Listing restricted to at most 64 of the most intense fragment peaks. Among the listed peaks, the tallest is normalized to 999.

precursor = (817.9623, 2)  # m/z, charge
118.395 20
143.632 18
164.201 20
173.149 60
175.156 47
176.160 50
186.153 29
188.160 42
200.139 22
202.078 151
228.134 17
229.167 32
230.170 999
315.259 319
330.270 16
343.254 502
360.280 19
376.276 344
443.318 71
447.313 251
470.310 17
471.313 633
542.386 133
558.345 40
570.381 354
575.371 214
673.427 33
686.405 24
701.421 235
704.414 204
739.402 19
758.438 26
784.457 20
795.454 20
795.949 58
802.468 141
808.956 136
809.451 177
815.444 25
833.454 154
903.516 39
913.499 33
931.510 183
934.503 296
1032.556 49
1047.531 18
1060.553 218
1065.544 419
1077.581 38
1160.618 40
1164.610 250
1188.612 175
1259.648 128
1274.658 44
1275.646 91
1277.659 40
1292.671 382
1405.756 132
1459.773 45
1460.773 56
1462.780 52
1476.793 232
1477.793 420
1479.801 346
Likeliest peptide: [TMT6plex]-IQVMTEEQAK[TMT6plex]
Conf.: almost certain
Modifications: a TMT 6/10/11-plex tag on the N-terminus and a TMT 6/10/11-plex tag on K10 | Formula: C65[13C]8H125N15[15N]2O22S | Monoisotopic mass: 1633.9115 Da | Intensity explained: 79% | Bond coverage: 9 of 9 | Observed mass: 1633.910 Da | Cleavage: one end was not made by the enzyme | Residues whose order the peaks leave open: none
Fragment ions:
200.14 → int. QV-CO
228.13 → int. QV
230.17 → tag ion
315.26 → a1
343.25 → b1
376.28 → y1
443.32 → a2
447.31 → y2
471.31 → b2
542.39 → a3
558.35 → y3-NH3
570.38 → b3
575.37 → y3
673.43 → a4
686.41 → y4-H2O
701.42 → b4
704.41 → y4
784.46 → b5-H2O
802.47 → b5
808.96 → prec-H2O²⁺
809.45 → prec-NH3²⁺
815.44 → y5-H2O
833.45 → y5
903.52 → a6
913.50 → b6-H2O
931.51 → b6
934.50 → y6
1032.56 → a7
1047.53 → y7-H2O
1060.55 → b7
1065.54 → y7
1160.62 → a8
1164.61 → y8
1188.61 → b8
1259.65 → b9
1274.66 → y9-H2O
1275.65 → y9-NH3
1292.67 → y9

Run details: Material from Chryseobacterium sp. P567 was analysed. Conditions of this sample: strain: WX1; material: cells; time: 24 h; medium: doxycycline degradation medium. Enzyme used for proteolysis: trypsin. Fragmentation: HCD; instrument: Orbitrap Exploris 480.